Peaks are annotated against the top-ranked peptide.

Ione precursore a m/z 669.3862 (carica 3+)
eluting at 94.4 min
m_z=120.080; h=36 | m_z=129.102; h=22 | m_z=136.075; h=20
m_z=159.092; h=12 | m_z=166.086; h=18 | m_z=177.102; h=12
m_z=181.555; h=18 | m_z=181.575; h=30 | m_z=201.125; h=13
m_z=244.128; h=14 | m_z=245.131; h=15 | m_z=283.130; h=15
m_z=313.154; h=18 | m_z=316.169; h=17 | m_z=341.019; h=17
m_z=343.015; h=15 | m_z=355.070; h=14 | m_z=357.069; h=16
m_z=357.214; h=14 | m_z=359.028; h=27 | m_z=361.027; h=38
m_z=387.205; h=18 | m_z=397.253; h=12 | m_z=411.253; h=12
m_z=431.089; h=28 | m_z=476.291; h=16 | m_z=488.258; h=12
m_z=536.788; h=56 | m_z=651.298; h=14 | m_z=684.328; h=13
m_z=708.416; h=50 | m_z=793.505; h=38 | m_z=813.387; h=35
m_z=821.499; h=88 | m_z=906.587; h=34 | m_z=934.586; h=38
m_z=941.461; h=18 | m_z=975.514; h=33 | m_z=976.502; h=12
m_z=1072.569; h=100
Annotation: 975.514 y8; 488.258 y8²⁺; 1072.569 y9 +P; 536.788 y9²⁺; 708.416 b7; 821.499 b8 +I; 411.253 b8²⁺; 934.586 b9 +L; 177.102 b3-NH3²⁺; 793.505 a8; 906.587 a9; 357.214 internal VEK; 120.080 imm(F)
First choice: VNRPALGILPPENFVEKL, tentative, 60%
Precursor neutral mass: 2005.137 Da

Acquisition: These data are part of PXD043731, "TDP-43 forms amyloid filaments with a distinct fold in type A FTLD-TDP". The sample was sourced from Homo sapiens. Digestion enzyme: chymotrypsin. The measurements used Orbitrap Eclipse as the mass spectrometer and HCD for fragmentation.